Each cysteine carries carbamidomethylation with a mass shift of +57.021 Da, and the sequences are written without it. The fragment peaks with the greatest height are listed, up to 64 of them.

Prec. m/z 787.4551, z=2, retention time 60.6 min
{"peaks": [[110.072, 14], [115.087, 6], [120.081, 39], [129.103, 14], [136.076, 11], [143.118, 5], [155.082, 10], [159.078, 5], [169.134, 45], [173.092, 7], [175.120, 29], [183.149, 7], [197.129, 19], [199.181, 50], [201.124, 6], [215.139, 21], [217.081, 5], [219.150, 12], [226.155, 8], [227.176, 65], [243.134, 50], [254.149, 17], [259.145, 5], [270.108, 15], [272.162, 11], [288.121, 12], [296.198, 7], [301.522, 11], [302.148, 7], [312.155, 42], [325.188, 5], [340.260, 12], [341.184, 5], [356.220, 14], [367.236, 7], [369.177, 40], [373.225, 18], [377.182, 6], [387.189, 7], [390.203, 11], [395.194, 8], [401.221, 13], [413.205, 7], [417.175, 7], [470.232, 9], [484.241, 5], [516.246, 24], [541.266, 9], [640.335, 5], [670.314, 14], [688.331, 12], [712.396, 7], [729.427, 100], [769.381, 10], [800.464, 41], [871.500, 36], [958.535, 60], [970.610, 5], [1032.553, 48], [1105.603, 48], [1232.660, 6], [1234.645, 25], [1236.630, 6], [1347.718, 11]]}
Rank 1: LLLEFSAAPGTVLSR, high, 99%
PTMs: none
Formula: C72H120N18O21
Bonds covered: 8 of 14
Measured neutral mass: 1572.896 Da
Stretches of unproven order: P9-S14
Identified fragments: 120.081: F immonium; 155.082: internal-PG; 159.078: internal-SA; 175.120: y1; 199.181: a2; 201.124: internal-TV; 215.139: internal-LE-CO; 227.176: b2; 243.134: internal-LE; 340.260: b3; 356.220: internal-LLE; 377.182: internal-FSAA; 390.203: internal-LEF; 712.396: y7-NH3; 729.427: y7; 800.464: y8; 871.500: y9; 958.535: y10; 1105.603: y11; 1234.645: y12; 1347.718: y13

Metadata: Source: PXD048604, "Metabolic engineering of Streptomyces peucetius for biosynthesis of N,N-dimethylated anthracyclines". The material is from Streptomyces peucetius subsp. caesius. The protein sample was treated with trypsin for digestion. The mass spectrometer used was Q Exactive HF, with HCD as the fragmentation method.